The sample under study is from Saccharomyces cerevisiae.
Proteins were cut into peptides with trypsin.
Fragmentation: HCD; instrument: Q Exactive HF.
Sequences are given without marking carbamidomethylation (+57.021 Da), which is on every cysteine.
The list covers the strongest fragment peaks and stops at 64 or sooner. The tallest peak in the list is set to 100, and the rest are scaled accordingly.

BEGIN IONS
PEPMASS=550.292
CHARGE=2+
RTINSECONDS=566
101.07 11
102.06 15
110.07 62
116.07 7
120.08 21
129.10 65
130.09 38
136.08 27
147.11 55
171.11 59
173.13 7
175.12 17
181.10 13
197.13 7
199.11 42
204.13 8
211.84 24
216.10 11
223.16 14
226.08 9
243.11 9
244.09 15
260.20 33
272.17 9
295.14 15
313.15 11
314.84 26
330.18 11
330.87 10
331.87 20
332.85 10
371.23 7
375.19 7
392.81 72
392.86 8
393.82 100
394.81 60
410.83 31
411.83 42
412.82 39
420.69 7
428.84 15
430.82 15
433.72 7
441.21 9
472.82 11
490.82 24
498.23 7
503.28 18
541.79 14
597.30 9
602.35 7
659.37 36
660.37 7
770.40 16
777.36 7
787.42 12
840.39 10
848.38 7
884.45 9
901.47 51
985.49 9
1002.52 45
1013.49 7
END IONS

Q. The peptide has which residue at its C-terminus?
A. K = lysine.

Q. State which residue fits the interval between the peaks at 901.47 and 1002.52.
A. Gap of 101.05 observed, consistent with residue mass 101.05 for threonine (T).

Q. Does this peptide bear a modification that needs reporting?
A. No modifications to list.

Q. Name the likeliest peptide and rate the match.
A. PTNQGVNELK - near certain

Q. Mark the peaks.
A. imm. Q = 101.07, imm. E = 102.06, y1-H2O = 129.10, y1-NH3 = 130.09, y1 = 147.11, a2 = 171.11, b2-H2O = 181.10, b2 = 199.11, y2 = 260.20, b3-H2O = 295.14, b3 = 313.15, y3-H2O = 371.23, b4 = 441.21, b5 = 498.23, y4 = 503.28, b6 = 597.30, y5 = 602.35, y6 = 659.37, y7-NH3 = 770.40, y7 = 787.42, b8 = 840.39, y8-NH3 = 884.45, y8 = 901.47, y9-NH3 = 985.49, y9 = 1002.52

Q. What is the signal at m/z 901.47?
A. The peak at m/z 901.47 is the ion y8, which here means the last 8 residues (NQGVNELK), charge 1+.

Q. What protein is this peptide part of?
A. Large ribosomal subunit protein eL15A (RPL15A, P05748), residues 84 to 93 (shared; other genes: 1).

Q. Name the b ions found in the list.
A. b2, b3, b4, b5, b6 and b8.

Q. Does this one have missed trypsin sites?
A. The peptide contains none.